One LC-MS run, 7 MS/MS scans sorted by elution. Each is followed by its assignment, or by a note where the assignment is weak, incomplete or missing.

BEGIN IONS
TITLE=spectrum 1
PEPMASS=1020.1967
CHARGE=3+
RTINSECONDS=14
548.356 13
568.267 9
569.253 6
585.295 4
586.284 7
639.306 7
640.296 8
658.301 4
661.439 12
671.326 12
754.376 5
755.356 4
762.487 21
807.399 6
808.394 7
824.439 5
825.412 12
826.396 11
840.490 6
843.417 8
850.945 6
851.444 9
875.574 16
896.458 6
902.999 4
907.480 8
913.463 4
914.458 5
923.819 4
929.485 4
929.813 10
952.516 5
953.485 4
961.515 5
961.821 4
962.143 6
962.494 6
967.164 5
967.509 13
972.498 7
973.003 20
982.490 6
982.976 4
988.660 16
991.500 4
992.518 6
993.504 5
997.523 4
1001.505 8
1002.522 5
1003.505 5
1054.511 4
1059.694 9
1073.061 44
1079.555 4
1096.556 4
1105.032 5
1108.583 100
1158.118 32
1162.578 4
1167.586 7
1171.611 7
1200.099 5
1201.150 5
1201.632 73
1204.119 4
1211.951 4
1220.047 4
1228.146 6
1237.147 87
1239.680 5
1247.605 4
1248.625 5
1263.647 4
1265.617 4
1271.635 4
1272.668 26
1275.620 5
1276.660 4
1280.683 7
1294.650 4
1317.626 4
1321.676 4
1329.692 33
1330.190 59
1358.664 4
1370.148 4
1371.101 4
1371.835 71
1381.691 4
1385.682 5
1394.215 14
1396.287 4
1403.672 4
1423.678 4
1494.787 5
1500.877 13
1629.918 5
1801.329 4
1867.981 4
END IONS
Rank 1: SALQ[Deamidated]NAASVASLMLTTEVMIADIPEKEPK [75%]; alternatively SALQN[Deamidated]AASVASLMLTTEVMIADIPEKEPK [15%]
Observed mass: 3057.568 Da
Fragment assignments for the leading candidate: 568.27 b_6-18, 569.25 b_6-17, 586.28 b_6, 639.31 b_7-18, 640.30 b_7-17, 825.41 b_9-18, 826.40 b_9-17, 840.49 y_7, 843.42 b_9, 850.95 y_15^2, 851.44 y_15^2+i, 896.46 b_10-18, 907.48 y_16^2, 914.46 b_10, 929.81 y_26^3, 967.51 y_27^3, 973.00 y_17^2, 1073.06 y_19^2, 1096.56 b_12-18, 1108.58 y_20^2, 1158.12 y_21^2, 1201.63 y_22^2, 1228.15 y_23-18^2, 1237.15 y_23^2, 1272.67 y_24^2, 1329.69 y_25^2, 1330.19 y_25^2+i, 1394.22 y_26^2

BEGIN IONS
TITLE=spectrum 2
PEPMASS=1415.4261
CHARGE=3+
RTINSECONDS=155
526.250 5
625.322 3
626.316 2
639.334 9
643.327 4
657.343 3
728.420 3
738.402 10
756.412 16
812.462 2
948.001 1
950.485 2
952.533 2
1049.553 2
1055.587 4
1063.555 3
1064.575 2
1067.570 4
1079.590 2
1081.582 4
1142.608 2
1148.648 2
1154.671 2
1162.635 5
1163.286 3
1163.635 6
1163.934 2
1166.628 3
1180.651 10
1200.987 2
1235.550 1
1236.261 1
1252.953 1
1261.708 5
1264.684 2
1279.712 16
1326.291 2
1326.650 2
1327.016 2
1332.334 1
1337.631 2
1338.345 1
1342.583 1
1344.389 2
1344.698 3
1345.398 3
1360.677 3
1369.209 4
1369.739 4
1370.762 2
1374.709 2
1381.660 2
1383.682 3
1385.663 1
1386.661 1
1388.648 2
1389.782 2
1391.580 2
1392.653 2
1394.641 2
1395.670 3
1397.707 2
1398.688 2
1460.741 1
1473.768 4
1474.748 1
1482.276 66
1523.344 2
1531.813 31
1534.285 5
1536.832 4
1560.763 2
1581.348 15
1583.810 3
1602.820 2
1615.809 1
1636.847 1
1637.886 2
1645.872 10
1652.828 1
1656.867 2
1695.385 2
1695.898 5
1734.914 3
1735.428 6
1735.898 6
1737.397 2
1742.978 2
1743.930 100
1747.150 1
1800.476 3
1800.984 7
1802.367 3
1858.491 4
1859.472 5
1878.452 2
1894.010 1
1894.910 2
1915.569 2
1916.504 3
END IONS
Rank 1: IVSLDDLPVEVVPEPIMIYLINQDQ[Deamidated]PGVVGSVGTVLGTHK with an M+2 precursor [60%]; alternatively IVSLDDLPVEVVPEPIMIYLIN[Deamidated]QDQPGVVGSVGTVLGTHK with an M+2 precursor [20%]; alternatively IVSLDDLPVEVVPEPIMIYLINQ[Deamidated]DQPGVVGSVGTVLGTHK with an M+2 precursor [5%]
Observed mass: 4243.256 Da (M+2 peak)
Fragment assignments for the leading candidate: 625.32 b_6-18, 643.33 b_6, 728.42 a_7, 738.40 b_7-18, 756.41 b_7, 812.46 y_8, 952.53 b_9, 1055.59 y_11, 1063.56 b_10-18, 1081.58 b_10, 1162.64 b_11-18, 1163.64 b_11-18+i, 1180.65 b_11, 1261.71 b_12-18, 1279.71 b_12, 1389.78 y_15-18, 1473.77 y_28-17^2, 1482.28 y_28^2, 1531.81 y_29^2, 1536.83 y_16, 1581.35 y_30^2, 1636.85 y_31-18^2, 1645.87 y_31^2, 1695.39 y_32^2, 1695.90 y_32^2+i, 1734.91 y_33-18^2, 1735.43 y_33-17^2, 1743.93 y_33^2, 1800.48 y_34^2, 1800.98 y_34^2+i

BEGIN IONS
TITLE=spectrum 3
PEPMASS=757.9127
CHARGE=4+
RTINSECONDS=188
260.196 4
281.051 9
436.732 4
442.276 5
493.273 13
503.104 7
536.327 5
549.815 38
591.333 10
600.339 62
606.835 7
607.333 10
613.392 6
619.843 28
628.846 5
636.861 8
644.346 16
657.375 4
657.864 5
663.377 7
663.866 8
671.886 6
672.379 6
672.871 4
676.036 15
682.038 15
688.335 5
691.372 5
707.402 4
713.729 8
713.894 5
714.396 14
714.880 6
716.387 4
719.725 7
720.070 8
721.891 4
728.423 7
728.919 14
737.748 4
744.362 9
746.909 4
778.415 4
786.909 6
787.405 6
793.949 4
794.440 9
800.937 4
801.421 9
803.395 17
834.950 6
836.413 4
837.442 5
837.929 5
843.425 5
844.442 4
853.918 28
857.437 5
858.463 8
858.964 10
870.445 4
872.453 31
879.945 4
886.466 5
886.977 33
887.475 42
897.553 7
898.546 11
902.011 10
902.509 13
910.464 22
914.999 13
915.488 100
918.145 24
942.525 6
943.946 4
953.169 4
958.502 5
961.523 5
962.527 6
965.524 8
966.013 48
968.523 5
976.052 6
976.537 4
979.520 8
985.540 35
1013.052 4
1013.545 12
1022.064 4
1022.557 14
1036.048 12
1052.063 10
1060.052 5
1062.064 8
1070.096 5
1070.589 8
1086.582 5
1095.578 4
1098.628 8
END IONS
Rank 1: KAMLEDIAILTGGQMIAEDLGLKLEN[Deamidated]LK [70%]; alternatively KAMLEDIAILTGGQ[Deamidated]MIAEDLGLKLENLK [5%]; alternatively something unlisted [25%]
Observed mass: 3027.622 Da
Fragment assignments for the leading candidate: 260.20 y_2, 436.73 b_8^2, 493.27 b_9^2, 549.82 b_10^2, 591.33 b_11-18^2, 600.34 b_11^2, 619.84 b_12-18^2, 628.85 b_12^2, 636.86 y_11^2, 644.35 y_18^3, 663.38 y_12-18^2, 663.87 y_12-17^2, 672.38 y_12^2, 682.04 y_19^3, 688.34 b_6, 719.73 y_20^3, 728.42 y_6-17, 728.92 y_13^2, 786.91 b_15^2, 787.41 b_15^2+i, 794.44 y_14^2, 801.42 b_7, 834.95 b_16-17^2, 858.46 y_15^2, 858.96 y_15^2+i, 870.45 b_17-17^2, 872.45 b_8, 886.98 y_16^2, 887.48 y_16^2+i, 897.55 y_8-18, 915.49 y_17^2, 961.52 b_27^3, 966.01 y_18^2, 968.52 b_9-17, 985.54 b_9, 1013.55 y_19-18^2, 1022.56 y_19^2, 1070.10 y_20-18^2, 1070.59 y_20-17^2, 1098.63 b_10

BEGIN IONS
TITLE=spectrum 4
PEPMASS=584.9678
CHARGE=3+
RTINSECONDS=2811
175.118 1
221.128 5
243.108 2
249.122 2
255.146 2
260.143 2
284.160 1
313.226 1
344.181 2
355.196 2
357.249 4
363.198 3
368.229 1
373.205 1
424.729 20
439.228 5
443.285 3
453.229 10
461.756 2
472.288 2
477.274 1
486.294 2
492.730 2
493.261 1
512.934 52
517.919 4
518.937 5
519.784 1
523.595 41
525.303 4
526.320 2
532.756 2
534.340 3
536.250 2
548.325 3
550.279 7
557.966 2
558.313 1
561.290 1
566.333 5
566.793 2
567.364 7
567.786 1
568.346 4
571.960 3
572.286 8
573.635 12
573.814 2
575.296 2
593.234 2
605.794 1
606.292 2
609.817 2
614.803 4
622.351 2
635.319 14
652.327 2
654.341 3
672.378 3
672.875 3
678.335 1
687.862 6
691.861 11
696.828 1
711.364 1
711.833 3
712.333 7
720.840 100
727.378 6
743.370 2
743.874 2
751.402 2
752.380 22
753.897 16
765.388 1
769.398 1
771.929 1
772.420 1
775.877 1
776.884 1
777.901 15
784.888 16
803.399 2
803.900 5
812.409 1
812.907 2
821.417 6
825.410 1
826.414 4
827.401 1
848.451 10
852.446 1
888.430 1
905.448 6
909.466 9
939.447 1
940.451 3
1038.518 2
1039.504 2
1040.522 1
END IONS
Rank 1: AIKPDQ[Deamidated]NHPQ[Deamidated]GGFITK [98%]
Explained intensity: 44%
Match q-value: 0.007
Observed mass: 1751.882 Da
Fragment assignments: 313.23 b_3, 424.73 y_8^2, 453.23 b_8^2, 493.26 y_9^2, 523.60 y_14^3, 525.30 b_5, 550.28 y_10^2, 561.29 y_15^3, 593.23 internal PDQ[Deamidated]NH, 605.79 y_11-18^2, 606.29 y_11-17^2, 614.80 y_11^2, 622.35 y_6, 654.34 b_6, 696.83 b_13^2, 711.83 y_13-18^2, 712.33 y_13-17^2, 720.84 y_13^2, 751.40 y_7, 775.88 y_14-18^2, 784.89 y_14^2, 803.90 b_15^2, 848.45 y_8, 888.43 b_8-17, 905.45 b_8

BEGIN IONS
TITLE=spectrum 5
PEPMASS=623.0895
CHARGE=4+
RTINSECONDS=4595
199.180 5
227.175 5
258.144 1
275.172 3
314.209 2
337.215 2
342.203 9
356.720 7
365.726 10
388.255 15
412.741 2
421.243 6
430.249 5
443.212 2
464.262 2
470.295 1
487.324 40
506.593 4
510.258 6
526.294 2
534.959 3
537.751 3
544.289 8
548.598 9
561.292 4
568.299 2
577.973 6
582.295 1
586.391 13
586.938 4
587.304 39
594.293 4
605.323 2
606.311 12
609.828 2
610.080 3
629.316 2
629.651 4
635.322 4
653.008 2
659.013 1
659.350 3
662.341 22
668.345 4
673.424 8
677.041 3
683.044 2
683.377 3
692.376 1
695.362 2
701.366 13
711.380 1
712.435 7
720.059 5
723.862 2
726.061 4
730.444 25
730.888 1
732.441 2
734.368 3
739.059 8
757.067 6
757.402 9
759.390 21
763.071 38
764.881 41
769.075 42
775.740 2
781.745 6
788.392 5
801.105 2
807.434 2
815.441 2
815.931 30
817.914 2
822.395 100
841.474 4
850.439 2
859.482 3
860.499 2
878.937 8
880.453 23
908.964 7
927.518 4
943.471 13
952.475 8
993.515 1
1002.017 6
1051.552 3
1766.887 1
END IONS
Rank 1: ALEEPLRQ[Deamidated]ISHNAGLEGSVVLQK [80%]; alternatively ALEEPLRQISHN[Deamidated]AGLEGSVVLQK [10%]
Observed mass: 2488.329 Da
Fragment assignments for the leading candidate: 258.14 y_2-17, 275.17 y_2, 337.22 y_6^2, 356.72 y_7-18^2, 365.73 y_7^2, 388.26 y_3, 421.24 y_8-18^2, 430.25 y_8^2, 443.21 b_4, 470.30 y_4-17, 487.32 y_4, 506.59 b_14^3, 526.29 b_9^2, 544.29 b_15^3, 561.29 b_10-17^2, 586.39 y_5, 587.30 b_16^3, 606.31 b_17^3, 635.32 b_18^3, 668.35 b_19^3, 673.42 y_6, 683.04 y_19^3, 683.38 y_19^3+i, 695.36 b_12^2, 701.37 b_20^3, 711.38 y_14-17^2, 712.44 y_7-18, 726.06 y_20^3, 730.44 y_7, 739.06 b_21^3, 759.39 b_14^2, 769.08 y_21^3, 781.75 b_22^3, 815.93 b_15^2, 841.47 y_8-18, 859.48 y_8, 880.45 b_16^2, 908.96 b_17^2, 943.47 b_18-18^2, 952.48 b_18^2, 1002.02 b_19^2, 1051.55 b_20^2

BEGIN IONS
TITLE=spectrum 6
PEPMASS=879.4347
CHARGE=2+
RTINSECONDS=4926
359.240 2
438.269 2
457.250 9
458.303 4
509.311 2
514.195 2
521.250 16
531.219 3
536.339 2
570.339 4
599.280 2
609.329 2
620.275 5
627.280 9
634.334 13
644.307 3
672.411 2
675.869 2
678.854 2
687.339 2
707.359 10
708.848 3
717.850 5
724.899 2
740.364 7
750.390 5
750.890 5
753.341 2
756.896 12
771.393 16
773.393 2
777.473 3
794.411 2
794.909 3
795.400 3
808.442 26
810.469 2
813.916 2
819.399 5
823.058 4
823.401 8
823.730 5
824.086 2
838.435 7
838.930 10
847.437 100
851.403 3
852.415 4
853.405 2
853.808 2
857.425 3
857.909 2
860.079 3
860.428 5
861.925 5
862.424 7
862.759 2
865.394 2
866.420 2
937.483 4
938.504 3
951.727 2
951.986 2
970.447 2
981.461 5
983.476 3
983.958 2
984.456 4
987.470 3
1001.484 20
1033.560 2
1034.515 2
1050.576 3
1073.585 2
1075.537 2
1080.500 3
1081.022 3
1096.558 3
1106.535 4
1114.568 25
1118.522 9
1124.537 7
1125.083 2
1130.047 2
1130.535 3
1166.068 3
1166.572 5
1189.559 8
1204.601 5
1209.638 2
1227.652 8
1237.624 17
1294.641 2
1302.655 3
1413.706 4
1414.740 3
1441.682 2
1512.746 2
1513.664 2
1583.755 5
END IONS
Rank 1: MNVGQ[Deamidated]ILETHLGM[Oxidation]AAR [98%]
Explained intensity: 61%
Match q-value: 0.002
Observed mass: 1756.855 Da
Fragment assignments: 457.25 y_5-64, 514.20 b_5-17, 521.25 y_5, 531.22 b_5, 570.34 y_6-64, 627.28 b_6-17, 634.33 y_6, 644.31 b_6, 678.85 y_12^2, 707.36 y_13^2, 724.90 y_14-64^2, 740.36 b_7-17, 756.90 y_14^2, 771.39 y_7, 808.44 y_8-64, 813.92 y_15^2, 847.44 precursor-64^2, 937.48 y_9-64, 970.45 b_9-17, 983.48 y_9-18, 984.46 y_9-17, 1001.48 y_9, 1050.58 y_10-64, 1096.56 y_10-18, 1106.54 b_10-18, 1114.57 y_10, 1124.54 b_10, 1209.64 y_11-18, 1227.65 y_11, 1237.62 b_11, 1294.64 b_12, 1413.71 y_13, 1441.68 b_13, 1583.76 b_15

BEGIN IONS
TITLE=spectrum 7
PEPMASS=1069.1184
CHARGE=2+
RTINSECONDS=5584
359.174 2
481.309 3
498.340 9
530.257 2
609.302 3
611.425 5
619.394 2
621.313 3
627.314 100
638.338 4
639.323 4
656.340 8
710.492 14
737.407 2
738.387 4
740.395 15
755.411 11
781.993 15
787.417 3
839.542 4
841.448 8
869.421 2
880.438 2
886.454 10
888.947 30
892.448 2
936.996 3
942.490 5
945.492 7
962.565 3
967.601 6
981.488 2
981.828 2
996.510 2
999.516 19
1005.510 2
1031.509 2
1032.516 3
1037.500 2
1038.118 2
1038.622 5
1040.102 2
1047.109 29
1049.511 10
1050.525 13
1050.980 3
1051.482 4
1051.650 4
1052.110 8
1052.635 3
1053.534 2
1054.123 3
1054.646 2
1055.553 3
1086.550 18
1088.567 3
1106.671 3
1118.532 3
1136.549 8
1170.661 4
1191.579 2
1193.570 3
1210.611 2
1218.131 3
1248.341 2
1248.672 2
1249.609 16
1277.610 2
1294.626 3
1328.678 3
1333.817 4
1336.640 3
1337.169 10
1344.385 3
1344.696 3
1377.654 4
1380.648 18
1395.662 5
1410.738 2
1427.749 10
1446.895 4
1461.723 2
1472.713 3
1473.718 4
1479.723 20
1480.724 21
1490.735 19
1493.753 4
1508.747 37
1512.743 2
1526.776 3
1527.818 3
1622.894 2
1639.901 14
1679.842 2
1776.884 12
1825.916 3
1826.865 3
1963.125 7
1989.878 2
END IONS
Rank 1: TISGSEVLNLRQQ[Deamidated]VLPLIR [80%]; alternatively TISGSEVLNLRQ[Deamidated]QVLPLIR [5%]
Observed mass: 2136.222 Da
Fragment assignments for the leading candidate: 481.31 y_4-17, 498.34 y_4, 611.43 y_5, 710.49 y_6, 781.99 y_13^2, 787.42 b_8, 839.54 y_7, 967.60 y_8, 1106.67 y_9-17, 1170.66 b_11, 1410.74 b_13-17, 1427.75 b_13, 1446.90 y_12-17, 1639.90 b_15, 1963.13 b_18

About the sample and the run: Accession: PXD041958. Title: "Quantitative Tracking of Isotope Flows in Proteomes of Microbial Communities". Conditions of this sample: organism: acid mine drainage microbial community; material: biofilm; time: time point 0; setting: laboratory bioreactor, 40 °C, aerobic. Digestion was done with trypsin. Instrument: LTQ Orbitrap Velos, CID.